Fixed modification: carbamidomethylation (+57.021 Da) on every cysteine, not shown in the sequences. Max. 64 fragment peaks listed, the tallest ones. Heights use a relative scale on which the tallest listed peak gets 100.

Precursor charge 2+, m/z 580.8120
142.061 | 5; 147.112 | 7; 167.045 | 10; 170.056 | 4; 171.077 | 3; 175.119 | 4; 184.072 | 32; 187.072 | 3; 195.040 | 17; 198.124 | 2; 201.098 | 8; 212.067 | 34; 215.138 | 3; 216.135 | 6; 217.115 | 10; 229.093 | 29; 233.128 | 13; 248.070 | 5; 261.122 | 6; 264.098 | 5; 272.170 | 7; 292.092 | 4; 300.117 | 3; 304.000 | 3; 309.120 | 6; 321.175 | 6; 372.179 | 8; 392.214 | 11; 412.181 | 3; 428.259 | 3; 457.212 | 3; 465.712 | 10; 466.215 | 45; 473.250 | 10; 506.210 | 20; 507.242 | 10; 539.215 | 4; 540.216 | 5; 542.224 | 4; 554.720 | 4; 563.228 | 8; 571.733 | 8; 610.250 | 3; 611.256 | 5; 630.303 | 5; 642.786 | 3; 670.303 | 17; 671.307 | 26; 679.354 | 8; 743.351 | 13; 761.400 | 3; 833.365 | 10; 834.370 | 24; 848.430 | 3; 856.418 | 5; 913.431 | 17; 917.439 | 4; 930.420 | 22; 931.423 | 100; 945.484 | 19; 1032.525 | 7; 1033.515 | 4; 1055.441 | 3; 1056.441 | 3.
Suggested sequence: KSPSDTEGLVK
Assignment confidence: 0.90
Mods: none; Elemental formula: C49H85N13O19; Calculated mass: 1159.6085 Da; Matched intensity: 8%; Cleavages seen: 5 of 10; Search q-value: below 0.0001; Source protein: Myelin protein zero-like protein 1 (MPZL1, Q32PI9); Precursor neutral mass: 1159.609 Da
Fragment ions: 945.484 -> y9; 473.250 -> y9++; 147.112 -> y1; 1032.525 -> y10; 216.135 -> b2; 848.430 -> y8; 761.400 -> y7; 198.124 -> b2-H2O
Probably co-isolated: NNPYYDASSK (2+), giving 229.093 -> b2; 321.175 -> y3; 392.214 -> y4; 507.242 -> y5; 670.303 -> y6; 833.365 -> y7; 930.420 -> y8

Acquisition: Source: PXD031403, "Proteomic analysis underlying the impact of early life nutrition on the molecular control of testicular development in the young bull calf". Species sampled: Bos taurus. Experimental condition: material: testes parenchyma. The proteins underwent trypsin digestion. Spectra were acquired by HCD fragmentation; the instrument was Q Exactive.